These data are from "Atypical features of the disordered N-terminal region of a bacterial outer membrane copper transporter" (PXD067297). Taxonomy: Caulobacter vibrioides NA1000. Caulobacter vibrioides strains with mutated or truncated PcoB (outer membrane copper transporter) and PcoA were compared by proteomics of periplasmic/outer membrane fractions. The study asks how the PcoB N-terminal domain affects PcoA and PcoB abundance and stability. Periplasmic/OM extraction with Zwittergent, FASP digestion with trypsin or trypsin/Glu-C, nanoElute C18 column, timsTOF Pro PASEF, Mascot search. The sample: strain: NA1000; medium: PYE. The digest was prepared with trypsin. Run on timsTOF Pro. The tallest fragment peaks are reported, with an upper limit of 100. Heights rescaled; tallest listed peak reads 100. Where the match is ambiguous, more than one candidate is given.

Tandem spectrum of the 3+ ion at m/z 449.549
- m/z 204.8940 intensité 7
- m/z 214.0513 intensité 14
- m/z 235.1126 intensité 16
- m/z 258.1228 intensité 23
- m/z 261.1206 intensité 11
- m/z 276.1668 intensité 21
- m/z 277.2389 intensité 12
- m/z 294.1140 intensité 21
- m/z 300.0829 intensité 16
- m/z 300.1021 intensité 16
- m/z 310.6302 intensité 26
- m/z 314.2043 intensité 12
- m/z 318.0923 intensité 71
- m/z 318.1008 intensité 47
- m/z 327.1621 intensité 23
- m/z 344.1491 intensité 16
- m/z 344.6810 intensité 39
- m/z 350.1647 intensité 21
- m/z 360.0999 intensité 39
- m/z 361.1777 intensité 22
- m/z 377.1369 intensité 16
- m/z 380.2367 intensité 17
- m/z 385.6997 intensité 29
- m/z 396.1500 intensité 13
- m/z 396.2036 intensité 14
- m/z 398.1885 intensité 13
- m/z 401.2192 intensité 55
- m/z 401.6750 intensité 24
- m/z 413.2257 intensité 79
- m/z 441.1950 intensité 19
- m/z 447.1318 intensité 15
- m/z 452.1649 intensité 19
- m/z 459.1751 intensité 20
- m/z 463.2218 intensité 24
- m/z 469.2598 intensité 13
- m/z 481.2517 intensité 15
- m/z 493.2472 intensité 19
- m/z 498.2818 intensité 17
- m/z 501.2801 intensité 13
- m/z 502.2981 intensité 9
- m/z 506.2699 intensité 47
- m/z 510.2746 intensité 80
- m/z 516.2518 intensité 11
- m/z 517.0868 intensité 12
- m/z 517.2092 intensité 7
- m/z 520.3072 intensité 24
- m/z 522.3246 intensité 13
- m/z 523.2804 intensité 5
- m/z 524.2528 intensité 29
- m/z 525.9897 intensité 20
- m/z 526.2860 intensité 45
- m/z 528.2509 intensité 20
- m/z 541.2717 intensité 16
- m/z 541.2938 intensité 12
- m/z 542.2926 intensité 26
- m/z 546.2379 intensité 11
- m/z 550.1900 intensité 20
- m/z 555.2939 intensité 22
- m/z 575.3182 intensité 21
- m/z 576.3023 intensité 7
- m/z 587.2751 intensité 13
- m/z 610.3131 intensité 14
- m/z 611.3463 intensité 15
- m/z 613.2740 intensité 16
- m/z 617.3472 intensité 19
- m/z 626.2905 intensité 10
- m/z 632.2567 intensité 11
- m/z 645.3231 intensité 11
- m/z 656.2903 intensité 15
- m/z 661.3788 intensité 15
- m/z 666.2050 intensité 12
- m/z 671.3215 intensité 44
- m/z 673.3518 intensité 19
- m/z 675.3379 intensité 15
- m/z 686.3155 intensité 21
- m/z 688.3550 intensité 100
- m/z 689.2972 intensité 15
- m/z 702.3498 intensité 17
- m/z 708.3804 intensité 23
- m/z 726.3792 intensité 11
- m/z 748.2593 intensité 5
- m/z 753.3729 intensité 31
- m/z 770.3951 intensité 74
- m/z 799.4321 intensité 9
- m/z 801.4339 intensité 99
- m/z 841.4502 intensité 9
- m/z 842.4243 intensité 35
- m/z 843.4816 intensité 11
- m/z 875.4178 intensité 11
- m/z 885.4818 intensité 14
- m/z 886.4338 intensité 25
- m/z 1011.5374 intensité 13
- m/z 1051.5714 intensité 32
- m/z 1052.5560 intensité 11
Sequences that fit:
  SDDEVIFQHTR [confident]
Calculated mass: 1345.6262 Da; Intensity explained: 31%; Bond coverage: 7 of 10; Protein: Glutamate--tRNA ligase (gltX, Q9A721); Protein positions: 74-84; Measured neutral mass: 1345.625 Da; Order not shown by the fragments: S1-D3, T10-R11
Fragment ions:
276.1668	y2
300.0829	b3-18
318.0923	b3
344.6810	y5^2+
396.2036	y3-17
401.2192	y6^2+
413.2257	y3
447.1318	b4
459.1751	int(DDEV)
506.2699	y8-18^2+
523.2804	y4-18
524.2528	y4-17
541.2938	y4
671.3215	y5-17
688.3550	y5
801.4339	y6
1011.5374	y8-18